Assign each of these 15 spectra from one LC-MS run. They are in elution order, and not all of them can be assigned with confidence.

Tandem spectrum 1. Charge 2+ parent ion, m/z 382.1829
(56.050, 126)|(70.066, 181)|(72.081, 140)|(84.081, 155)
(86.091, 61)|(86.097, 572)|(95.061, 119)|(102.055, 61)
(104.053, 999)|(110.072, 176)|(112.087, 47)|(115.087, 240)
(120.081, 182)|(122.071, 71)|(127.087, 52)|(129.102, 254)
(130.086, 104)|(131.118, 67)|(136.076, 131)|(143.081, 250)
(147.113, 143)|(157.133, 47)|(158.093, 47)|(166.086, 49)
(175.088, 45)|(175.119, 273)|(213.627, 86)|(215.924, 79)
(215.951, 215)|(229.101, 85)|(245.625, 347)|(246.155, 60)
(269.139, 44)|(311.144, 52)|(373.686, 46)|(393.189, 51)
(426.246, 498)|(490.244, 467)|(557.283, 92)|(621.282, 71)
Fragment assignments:
- y1 +R, 175.119
- y2 +A, 246.155
- y3 +M[Oxidation], 393.189
- y4 +P, 490.244
- y4++, 245.625
- y5 +M, 621.282
- y5++, 311.144
- b2 +AA, 143.081
- y1-NH3, 158.093
- y4-CH4SO, 426.246
- y4-CH4SO++, 213.627
- y5-CH4SO, 557.283
- a2, 115.087
- internal MP, 229.101
- immonium P, 70.066
- immonium M, 104.053
- immonium R-NH3, 112.087
Best hit: AAMPM[Oxidation]AR (prob. 99%)
Modified residues: oxidation on M5 | Error: -0.5 ppm | Share of listed intensity explained: 57% | Backbone bonds with an ion: 5 of 6 | Taxon: Mus musculus | Order not fixed by the main ion series: none

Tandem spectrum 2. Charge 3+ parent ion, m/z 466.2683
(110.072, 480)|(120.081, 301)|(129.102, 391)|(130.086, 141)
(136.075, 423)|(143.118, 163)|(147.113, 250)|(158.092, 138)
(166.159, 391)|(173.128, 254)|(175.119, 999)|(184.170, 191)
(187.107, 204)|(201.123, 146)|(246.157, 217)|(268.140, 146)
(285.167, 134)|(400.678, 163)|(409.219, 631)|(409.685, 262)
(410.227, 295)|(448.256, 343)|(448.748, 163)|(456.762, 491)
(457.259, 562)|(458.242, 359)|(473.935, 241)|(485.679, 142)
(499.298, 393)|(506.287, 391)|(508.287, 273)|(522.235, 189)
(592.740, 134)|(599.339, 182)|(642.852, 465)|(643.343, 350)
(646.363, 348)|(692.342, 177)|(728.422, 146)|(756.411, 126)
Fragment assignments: none
Best hit: no peptide assigned

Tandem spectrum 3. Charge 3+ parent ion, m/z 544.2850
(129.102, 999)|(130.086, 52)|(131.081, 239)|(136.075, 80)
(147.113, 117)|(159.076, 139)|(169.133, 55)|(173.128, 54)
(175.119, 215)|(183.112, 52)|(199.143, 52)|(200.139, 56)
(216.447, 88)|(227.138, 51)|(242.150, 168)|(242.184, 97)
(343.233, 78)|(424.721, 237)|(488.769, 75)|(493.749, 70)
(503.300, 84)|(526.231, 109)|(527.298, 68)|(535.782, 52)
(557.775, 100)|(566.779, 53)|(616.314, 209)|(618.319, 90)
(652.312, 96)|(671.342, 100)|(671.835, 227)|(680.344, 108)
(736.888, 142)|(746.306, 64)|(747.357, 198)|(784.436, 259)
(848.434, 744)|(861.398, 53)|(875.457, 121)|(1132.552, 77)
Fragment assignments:
- y1 +R, 175.119
- y4 +SQL, 503.300
- y5 +D, 618.319
- y6 +E, 747.357
- y7 +K, 875.457
- y9 +EQ, 1132.552
- y9++, 566.779
- y10++ +V, 616.314
- y11++ +Q, 680.344
- y12++ +L, 736.888
- b2 +SA, 159.076
- y8-NH3++, 493.749
- y9-H2O++, 557.775
- y11-H2O++, 671.342
- y11-NH3++, 671.835
- a2, 131.081
Best hit: SALQVEQKEDSQLR (prob. 99%)
Modified residues: none | Error: +0.6 ppm | Share of listed intensity explained: 37% | Backbone bonds with an ion: 9 of 13 | Taxon: Mus musculus | Order not fixed by the main ion series: S1-A2, E6-Q7, S11-L13

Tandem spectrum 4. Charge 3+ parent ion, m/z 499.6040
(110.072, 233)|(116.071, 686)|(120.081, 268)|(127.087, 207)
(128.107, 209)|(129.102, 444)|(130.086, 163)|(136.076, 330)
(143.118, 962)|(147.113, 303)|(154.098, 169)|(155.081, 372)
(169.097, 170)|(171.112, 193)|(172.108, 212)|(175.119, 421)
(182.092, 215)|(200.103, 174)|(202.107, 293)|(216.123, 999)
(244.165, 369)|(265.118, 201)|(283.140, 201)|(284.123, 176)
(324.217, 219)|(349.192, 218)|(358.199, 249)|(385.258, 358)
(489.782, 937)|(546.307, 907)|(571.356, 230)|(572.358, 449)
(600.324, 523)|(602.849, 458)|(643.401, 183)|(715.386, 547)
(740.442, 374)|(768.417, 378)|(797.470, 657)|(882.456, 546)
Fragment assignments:
- y1 +R, 175.119
- y9++, 546.307
- y10++ +L, 602.849
- a2, 265.118
- immonium H, 110.072
- immonium Y, 136.076
Best hit: EYLGQVLRPHER (prob. 75%)

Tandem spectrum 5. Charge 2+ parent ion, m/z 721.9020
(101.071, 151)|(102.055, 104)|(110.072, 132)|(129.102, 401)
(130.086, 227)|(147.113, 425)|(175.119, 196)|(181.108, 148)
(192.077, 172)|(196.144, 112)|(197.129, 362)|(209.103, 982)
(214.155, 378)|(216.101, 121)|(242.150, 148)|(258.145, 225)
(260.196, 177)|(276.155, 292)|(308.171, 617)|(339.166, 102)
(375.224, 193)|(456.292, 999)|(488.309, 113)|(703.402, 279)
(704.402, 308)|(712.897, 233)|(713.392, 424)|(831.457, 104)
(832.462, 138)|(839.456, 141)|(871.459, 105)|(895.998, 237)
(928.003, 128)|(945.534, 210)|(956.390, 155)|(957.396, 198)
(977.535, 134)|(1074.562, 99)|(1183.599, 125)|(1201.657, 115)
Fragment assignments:
- y1 +K, 147.113
- y2 +I, 260.196
- y11, 1201.657
- b2 +QL, 242.150
- b11, 1183.599
- y1-H2O, 129.102
- y1-NH3, 130.086
- b3-NH3, 339.166
- a1, 101.071
- a2, 214.155
- parent-H2O++, 712.897
- parent-NH3++, 713.392
Best hit: QLNSGADRDLLIK (prob. 90%)
Modified residues: none | Error: +0.4 ppm | Share of listed intensity explained: 29% | Backbone bonds with an ion: 3 of 12 | Taxon: Mus musculus | Order not fixed by the main ion series: Q1-L2, N3-L11
Likely interfering peptide: QLDDKDEEINQQSQLVEK (3+), giving y2 276.155, y3 375.224, y4 488.309, y6 703.402, y7 831.457

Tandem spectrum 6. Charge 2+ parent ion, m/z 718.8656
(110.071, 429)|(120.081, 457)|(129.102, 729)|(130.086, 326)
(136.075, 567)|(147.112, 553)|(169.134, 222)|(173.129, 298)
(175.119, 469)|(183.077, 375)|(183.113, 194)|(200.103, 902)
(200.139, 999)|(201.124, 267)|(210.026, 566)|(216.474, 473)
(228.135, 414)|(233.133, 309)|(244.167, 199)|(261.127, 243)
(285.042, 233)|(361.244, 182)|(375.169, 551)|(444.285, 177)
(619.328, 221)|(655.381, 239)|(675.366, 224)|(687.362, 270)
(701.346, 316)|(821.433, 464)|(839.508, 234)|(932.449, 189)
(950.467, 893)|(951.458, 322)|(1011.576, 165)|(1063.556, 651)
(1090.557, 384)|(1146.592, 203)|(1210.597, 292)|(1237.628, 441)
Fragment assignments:
- y1 +K, 147.112
- y9, 1090.557
- y10 +F, 1237.628
- y10++, 619.328
- b2 +AQ, 200.103
- y1-H2O, 129.102
- y1-NH3, 130.086
- b2-NH3, 183.077
- immonium F, 120.081
Best hit: AQFSEEDLEKLK (prob. 90%)
Modified residues: none | Error: -2.0 ppm | Share of listed intensity explained: 28% | Backbone bonds with an ion: 3 of 11 | Taxon: Mus musculus | Order not fixed by the main ion series: A1-Q2, S4-L11

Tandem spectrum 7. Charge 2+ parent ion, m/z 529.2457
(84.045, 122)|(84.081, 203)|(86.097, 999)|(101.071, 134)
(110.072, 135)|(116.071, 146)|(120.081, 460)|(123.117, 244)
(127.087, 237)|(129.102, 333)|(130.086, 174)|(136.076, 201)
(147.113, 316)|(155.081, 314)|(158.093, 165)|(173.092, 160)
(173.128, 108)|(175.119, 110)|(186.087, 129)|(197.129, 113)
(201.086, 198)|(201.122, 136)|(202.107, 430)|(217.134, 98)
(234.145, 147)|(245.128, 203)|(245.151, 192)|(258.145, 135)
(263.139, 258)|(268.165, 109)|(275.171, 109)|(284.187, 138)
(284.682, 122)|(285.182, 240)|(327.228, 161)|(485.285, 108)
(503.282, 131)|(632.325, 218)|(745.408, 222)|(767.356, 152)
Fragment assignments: none
Best hit: unknown

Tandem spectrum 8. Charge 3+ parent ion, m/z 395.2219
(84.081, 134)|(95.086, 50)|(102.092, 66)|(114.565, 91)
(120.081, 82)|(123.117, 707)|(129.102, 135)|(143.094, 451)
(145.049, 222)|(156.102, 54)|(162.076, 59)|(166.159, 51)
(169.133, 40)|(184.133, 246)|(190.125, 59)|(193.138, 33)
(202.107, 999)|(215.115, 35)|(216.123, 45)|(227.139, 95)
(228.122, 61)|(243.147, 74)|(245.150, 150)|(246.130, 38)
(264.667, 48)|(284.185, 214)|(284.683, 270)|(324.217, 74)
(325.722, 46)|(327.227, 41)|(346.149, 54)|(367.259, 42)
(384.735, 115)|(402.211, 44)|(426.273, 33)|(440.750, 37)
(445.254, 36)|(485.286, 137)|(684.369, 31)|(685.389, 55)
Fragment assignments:
- y5, 684.369
- y7++ +PV, 440.750
- a2, 129.102
- immonium K-NH3, 84.081
- immonium F, 120.081
Best hit: GVFPVFDKFK (prob. 60%)

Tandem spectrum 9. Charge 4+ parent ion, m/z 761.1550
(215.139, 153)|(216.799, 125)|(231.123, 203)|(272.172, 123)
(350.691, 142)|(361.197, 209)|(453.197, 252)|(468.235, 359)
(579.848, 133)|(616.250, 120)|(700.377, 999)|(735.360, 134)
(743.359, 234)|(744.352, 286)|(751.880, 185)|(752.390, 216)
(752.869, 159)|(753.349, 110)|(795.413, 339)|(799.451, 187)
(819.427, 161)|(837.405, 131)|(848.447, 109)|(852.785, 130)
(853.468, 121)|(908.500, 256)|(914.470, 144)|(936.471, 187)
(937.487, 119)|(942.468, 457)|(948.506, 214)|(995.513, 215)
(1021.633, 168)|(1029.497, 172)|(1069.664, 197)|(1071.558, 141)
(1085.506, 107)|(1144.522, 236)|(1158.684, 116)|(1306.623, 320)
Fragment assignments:
- y2 +WR, 361.197
- y5 +PLE, 700.377
- y5++, 350.691
- y6 +V, 799.451
- y7 +D, 914.470
- y8 +D, 1029.497
- y9 +D, 1144.522
- y14++, 837.405
- y16++ +PL, 942.468
- y22+++, 852.785
- y25+++ +YKH, 995.513
- b9, 1021.633
- b10 +H, 1158.684
- b10++, 579.848
- b4-H2O, 468.235
Best hit: GYKHPVLLLHPLGGWTKDDDVPLEWR (prob. 90%)
Modified residues: none | Error: -0.5 ppm | Share of listed intensity explained: 45% | Backbone bonds with an ion: 11 of 25 | Order not fixed by the main ion series: Y2-H4, P5-L9, P11-L12, G13-K17, P22-E24, W25-R26

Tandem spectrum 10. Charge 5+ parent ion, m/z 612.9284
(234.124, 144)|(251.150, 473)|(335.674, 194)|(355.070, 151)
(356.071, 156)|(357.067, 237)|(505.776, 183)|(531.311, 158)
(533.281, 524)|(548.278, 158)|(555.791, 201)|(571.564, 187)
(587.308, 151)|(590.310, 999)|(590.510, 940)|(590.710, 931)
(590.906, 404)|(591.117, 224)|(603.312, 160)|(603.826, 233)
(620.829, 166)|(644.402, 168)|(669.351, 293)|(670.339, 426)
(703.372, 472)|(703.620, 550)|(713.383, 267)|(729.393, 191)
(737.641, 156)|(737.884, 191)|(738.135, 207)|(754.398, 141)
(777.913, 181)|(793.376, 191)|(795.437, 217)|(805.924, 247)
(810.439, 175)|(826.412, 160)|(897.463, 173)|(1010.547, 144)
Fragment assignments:
- y4, 533.281
- y5 +H, 670.339
- y5++, 335.674
- y7 +NL, 897.463
- y8 +L, 1010.547
- y8++, 505.776
- y10++ +ET, 620.829
- y12++ +GK, 713.383
- y14++ +GQ, 805.924
- y25^5, 590.310
- b2 +IH, 251.150
- b9++, 555.791
- b11++ +IN, 669.351
- b13++ +LG, 754.398
- b10-NH3++, 603.826
- y25^5 iso1, 590.510
- y25^5 iso2, 590.710
- y25^5 iso3, 590.906
Best hit: IHNDVDRFLINLGQGKETLNLHFNPR (prob. 90%)
Modified residues: none | Error: +0.1 ppm | Share of listed intensity explained: 60% | Backbone bonds with an ion: 12 of 25 | Taxon: Mus musculus | Order not fixed by the main ion series: N3-L9, I10-N11, G15-K16, E17-T18, N20-L21, F23-R26

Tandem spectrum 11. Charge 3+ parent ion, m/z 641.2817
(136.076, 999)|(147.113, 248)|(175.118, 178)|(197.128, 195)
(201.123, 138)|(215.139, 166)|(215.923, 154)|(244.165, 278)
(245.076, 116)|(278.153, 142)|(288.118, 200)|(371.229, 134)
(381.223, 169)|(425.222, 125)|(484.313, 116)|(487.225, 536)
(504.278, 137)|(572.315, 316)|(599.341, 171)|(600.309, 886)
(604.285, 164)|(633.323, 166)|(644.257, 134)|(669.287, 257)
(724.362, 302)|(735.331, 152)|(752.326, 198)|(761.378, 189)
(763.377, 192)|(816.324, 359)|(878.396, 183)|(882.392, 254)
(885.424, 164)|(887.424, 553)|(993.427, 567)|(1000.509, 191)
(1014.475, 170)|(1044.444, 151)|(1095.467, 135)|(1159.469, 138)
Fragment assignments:
- y1 +K, 147.113
- y2 +M, 278.153
- y3 +F, 425.222
- y5 +DE, 669.287
- y6 +M[Oxidation], 816.324
- y8 +DL, 1044.444
- y9 +D, 1159.469
- b4, 487.225
- b5 +L, 600.309
- b6 +Y, 763.377
- b7 +D, 878.396
- b8 +D, 993.427
- y6-CH4SO, 752.326
- y9-CH4SO, 1095.467
- a5, 572.315
- internal DE, 245.076
- immonium Y, 136.076
Best hit: DRSQLYDDLM[Oxidation]DEFMK (prob. 99%)
Modified residues: oxidation on M10 | Error: -0.0 ppm | Share of listed intensity explained: 55% | Backbone bonds with an ion: 10 of 14 | Taxon: Mus musculus | Order not fixed by the main ion series: D1-Q4, D11-E12
Likely interfering peptide: KIEIDNGDELTADFLYDEVHPK (4+), giving y2 244.165, b3 371.229, y3 381.223, b4 484.313, b5 599.341, y6 724.362, y7 887.424, y8 1000.509, b9 1014.475

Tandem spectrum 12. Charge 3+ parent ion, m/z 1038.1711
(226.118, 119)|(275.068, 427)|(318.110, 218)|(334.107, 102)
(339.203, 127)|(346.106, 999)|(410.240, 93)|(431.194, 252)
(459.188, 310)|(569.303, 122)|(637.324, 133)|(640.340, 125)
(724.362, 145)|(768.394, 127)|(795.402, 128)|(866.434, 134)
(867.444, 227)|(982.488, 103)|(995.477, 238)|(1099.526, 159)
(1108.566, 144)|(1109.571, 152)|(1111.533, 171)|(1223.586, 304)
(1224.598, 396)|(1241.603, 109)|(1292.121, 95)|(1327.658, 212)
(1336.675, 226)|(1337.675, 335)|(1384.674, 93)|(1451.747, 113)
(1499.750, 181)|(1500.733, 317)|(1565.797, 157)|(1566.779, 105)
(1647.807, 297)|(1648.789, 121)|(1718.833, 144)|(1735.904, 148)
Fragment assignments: none
Best hit: unknown

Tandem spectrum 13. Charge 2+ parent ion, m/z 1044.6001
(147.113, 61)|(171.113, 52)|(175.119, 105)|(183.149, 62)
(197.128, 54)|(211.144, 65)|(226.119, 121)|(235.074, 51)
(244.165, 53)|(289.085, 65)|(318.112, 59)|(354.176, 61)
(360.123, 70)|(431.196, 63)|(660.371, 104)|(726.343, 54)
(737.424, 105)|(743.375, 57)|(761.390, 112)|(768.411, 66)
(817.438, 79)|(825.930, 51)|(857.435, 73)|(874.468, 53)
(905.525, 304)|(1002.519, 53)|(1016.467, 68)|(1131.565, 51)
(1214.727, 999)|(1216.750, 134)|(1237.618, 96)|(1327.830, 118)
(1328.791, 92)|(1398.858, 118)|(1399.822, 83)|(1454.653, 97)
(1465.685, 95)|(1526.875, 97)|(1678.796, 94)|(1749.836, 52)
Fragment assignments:
- y1 +R, 175.119
- y7, 737.424
- y9 +PA, 905.525
- y12 +PVL, 1214.727
- y13 +L, 1327.830
- y14 +A, 1398.858
- y15 +Q, 1526.875
- b2 +M[Oxidation]S, 235.074
- b7, 761.390
- b8 +L, 874.468
- b3-H2O, 318.112
- b4-H2O, 431.196
- b7-H2O, 743.375
- b8-NH3, 857.435
- internal AV, 171.113
- internal LP-CO, 183.149
- internal PV, 197.128
- internal LP, 211.144
Best hit: M[Oxidation]STLLQALPVLPAPPAVTPR (prob. 90%)
Modified residues: oxidation on M1 | Error: +2.1 ppm | Share of listed intensity explained: 60% | Backbone bonds with an ion: 8 of 19 | Taxon: Mus musculus | Order not fixed by the main ion series: M1-S2, T3-L5, P9-L11, P12-A13, P14-P19

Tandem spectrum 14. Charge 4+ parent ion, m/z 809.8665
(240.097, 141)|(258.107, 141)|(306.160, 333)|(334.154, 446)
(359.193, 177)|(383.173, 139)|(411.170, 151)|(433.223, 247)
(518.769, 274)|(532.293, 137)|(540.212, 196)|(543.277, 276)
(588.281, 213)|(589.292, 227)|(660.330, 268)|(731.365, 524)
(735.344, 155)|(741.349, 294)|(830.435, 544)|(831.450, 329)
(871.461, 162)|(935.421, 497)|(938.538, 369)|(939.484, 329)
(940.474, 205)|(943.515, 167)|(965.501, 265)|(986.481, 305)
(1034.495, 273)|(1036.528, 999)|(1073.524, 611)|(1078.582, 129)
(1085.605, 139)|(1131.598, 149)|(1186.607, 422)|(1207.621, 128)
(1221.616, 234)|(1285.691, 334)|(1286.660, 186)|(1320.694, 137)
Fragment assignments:
- y3 +PDK, 359.193
- y5 +PS, 543.277
- y9, 939.484
- y10 +P, 1036.528
- y10++, 518.769
- y14++, 741.349
- b5, 588.281
- b6 +F, 735.344
- b8 +AE, 935.421
- b9 +V, 1034.495
Best hit: NPVNYFAEVEQMAFDPSNM[Oxidation]PPGIEPSPDK (prob. 80%) / NPVNYFAEVEQM[Oxidation]AFDPSNMPPGIEPSPDK (prob. 5%)
The doubt is over which residue is modified.
Taxon: Mus musculus

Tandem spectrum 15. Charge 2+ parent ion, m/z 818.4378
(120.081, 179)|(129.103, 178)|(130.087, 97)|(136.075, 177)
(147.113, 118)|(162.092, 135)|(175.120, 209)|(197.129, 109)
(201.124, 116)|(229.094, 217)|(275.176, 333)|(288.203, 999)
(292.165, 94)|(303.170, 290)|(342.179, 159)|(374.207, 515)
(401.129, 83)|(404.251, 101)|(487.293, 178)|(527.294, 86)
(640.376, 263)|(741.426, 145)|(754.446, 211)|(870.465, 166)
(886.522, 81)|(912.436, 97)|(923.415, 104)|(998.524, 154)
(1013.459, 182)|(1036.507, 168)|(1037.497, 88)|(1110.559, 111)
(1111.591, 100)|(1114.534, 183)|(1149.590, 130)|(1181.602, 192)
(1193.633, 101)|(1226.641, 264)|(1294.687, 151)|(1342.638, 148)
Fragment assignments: none
Best hit: no peptide assigned
Several fragments fit a peptide of similar m/z: RIQEITEQLDITTSEYEKEK (3+), giving y1 147.113, y3 404.251, b4 527.294, b5 640.376, b6 741.426, b7 870.465, y7 912.436, b8 998.524, y9 1114.534, b10 1226.641, y11 1342.638

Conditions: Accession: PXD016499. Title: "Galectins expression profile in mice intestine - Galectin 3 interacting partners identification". Sample organism: Mus musculus. Experimental condition: strain: C57BL/6; material: jejunum enterocytes. The sample was digested using trypsin. Fragmentation by HCD.